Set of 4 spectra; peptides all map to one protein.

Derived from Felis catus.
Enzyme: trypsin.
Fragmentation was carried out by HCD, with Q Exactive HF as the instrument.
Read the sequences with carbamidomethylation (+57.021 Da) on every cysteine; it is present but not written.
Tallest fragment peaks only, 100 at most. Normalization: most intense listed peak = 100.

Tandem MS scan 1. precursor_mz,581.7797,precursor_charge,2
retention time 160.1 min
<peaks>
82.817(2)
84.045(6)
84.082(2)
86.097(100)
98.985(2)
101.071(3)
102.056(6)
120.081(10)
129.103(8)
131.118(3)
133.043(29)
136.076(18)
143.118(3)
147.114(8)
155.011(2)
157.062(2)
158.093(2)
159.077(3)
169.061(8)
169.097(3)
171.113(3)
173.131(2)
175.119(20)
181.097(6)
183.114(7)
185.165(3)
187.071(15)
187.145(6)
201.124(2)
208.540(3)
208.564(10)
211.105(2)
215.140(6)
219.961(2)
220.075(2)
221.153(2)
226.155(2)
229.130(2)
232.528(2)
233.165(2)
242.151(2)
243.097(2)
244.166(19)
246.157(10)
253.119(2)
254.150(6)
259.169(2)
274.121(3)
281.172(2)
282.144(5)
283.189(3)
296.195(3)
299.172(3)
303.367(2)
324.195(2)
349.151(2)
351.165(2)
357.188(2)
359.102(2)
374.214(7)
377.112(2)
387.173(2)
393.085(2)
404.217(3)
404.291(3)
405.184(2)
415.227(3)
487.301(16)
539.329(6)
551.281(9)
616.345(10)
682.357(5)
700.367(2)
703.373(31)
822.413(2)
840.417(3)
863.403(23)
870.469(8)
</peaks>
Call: EGLCSELQAR (0.99)
Labelled peaks: 86.097 -> Imm-L/I, 703.373 -> y_6, 133.043 -> Imm-C(cam), 863.403 -> y_7, 175.119 -> y_1, 487.301 -> y_4, 187.071 -> b_2, 616.345 -> y_5, 246.157 -> y_2, 169.061 -> b_2-18, 374.214 -> y_3, 102.056 -> a_1, 84.045 -> Imm-E-18, 282.144 -> b_3-18, 171.113 -> int. GL, 143.118 -> int. GL-28, 274.121 -> int. LC, 101.071 -> Imm-Q, 159.077 -> a_2, 242.151 -> int. LQ, 229.130 -> y_2-17, 158.093 -> y_1-17, 377.112 -> int. CSE, 359.102 -> int. CSE-18, 357.188 -> y_3-17

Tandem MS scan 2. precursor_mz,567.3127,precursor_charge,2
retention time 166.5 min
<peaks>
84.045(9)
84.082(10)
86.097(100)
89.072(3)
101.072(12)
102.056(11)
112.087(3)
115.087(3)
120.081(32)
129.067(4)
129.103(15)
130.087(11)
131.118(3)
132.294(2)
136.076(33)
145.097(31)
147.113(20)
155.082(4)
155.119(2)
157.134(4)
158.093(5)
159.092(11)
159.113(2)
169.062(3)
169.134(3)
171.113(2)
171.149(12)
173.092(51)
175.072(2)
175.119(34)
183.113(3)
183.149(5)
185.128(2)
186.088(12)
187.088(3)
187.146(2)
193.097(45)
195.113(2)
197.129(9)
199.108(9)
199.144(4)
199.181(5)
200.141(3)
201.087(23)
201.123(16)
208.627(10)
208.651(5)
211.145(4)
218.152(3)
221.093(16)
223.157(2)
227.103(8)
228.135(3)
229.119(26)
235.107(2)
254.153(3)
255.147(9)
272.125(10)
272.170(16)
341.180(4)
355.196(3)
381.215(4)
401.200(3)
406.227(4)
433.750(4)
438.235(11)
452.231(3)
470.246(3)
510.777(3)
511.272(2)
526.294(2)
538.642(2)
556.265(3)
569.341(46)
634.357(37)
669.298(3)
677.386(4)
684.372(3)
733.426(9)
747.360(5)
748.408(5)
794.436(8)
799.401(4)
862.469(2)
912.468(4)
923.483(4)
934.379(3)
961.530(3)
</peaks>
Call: TAVEVPVGSFK (0.99)
Labelled peaks: 173.092 -> b_2, 634.357 -> y_6, 120.081 -> Imm-F, 145.097 -> a_2, 147.113 -> y_1, 129.103 -> y_1-18, 102.056 -> Imm-E, 438.235 -> y_4, 130.087 -> y_1-17, 84.082 -> Imm-K-17, 84.045 -> Imm-E-18, 733.426 -> y_7, 341.180 -> int. PVGS, 155.082 -> b_2-18, 381.215 -> y_3, 401.200 -> b_4, 961.530 -> y_9, 254.153 -> b_3-18, 862.469 -> y_8

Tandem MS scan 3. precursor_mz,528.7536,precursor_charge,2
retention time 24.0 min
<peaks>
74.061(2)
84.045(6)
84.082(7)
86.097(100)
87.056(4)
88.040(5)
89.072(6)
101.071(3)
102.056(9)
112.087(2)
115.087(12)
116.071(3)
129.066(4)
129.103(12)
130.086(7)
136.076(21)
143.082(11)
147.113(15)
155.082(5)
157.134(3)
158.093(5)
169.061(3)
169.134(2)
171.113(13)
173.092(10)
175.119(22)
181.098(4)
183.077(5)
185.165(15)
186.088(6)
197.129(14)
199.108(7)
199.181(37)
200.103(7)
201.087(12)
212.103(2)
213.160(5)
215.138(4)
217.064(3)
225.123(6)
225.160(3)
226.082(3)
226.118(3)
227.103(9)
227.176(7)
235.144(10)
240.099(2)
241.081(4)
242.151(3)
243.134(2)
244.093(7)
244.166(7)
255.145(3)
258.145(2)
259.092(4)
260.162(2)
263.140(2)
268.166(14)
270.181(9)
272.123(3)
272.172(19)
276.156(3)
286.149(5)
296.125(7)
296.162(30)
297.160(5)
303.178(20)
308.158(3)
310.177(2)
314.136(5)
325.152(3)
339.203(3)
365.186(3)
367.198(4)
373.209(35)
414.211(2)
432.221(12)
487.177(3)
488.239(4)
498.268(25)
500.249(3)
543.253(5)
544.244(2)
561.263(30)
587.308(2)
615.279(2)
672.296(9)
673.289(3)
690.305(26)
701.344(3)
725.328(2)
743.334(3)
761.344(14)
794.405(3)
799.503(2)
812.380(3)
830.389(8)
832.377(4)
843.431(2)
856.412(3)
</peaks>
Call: (pyro)-QLAAEEEQR (0.99)
Labelled peaks: 86.097 -> Imm-L/I, 561.263 -> y_4, 296.162 -> b_3, 690.305 -> y_5, 175.119 -> y_1, 303.178 -> y_2, 197.129 -> a_2, 761.344 -> y_6, 268.166 -> a_3, 432.221 -> y_3, 672.296 -> y_5-18, 102.056 -> Imm-E, 84.045 -> a_1, 225.123 -> b_2, 158.093 -> y_1-17, 286.149 -> y_2-17, 543.253 -> y_4-18, 367.198 -> b_4, 832.377 -> y_7, 101.071 -> Imm-Q, 272.123 -> int. AAE, 339.203 -> a_4, 743.334 -> y_6-18, 414.211 -> y_3-18, 112.087 -> Imm-R-17
Further peaks fit a co-eluting peptide: LIENVDPEK/2 at m/z 528.79, with 147.113 -> y_1, 227.176 -> b_2, 276.156 -> y_2, 373.209 -> y_3, 488.239 -> y_4, 587.308 -> y_5, 701.344 -> y_6, 830.389 -> y_7

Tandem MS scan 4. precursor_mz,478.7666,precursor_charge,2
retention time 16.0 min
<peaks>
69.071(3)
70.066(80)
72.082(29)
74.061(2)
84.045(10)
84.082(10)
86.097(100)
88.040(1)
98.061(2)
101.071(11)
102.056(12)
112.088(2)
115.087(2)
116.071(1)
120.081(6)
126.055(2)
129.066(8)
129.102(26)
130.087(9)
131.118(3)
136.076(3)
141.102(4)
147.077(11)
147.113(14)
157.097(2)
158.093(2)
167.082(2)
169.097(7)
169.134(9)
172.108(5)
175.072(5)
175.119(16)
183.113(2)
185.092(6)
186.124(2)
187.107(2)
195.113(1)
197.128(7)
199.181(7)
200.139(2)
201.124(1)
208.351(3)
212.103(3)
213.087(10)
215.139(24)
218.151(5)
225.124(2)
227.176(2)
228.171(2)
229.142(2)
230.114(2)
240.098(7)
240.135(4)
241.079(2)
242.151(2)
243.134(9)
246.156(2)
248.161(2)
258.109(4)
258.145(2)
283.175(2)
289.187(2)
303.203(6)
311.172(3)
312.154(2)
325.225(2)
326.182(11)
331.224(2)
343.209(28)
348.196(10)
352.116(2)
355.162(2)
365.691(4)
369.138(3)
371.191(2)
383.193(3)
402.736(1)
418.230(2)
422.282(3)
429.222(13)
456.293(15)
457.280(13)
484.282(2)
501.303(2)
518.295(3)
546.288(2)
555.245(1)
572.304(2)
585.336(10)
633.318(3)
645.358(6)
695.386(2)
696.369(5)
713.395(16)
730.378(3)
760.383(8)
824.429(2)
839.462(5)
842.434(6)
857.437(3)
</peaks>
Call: VPDVQDGVK (0.90)
Labelled peaks: 70.066 -> Imm-P, 72.082 -> Imm-V, 129.102 -> y_1-18, 147.113 -> y_1, 429.222 -> y_8^2+, 101.071 -> Imm-Q, 84.082 -> Imm-K-17, 84.045 -> Imm-Q-17, 130.087 -> y_1-17, 169.134 -> a_2, 760.383 -> y_7, 197.128 -> b_2, 303.203 -> y_3, 645.358 -> y_6, 857.437 -> y_8, 546.288 -> y_5, 312.154 -> b_3, 418.230 -> y_4, 228.171 -> y_2-18, 555.245 -> int. PDVQD, 88.040 -> Imm-D
Further peaks fit a co-eluting peptide: SSPPVKPAVDPAAAK/3 at m/z 478.94, with 175.072 -> b_2, 218.151 -> y_2, 289.187 -> y_3, 457.280 -> y_5, 572.304 -> y_6, 839.462 -> y_9

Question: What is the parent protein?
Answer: Plectin (PYGM, A0ABI7VTX6).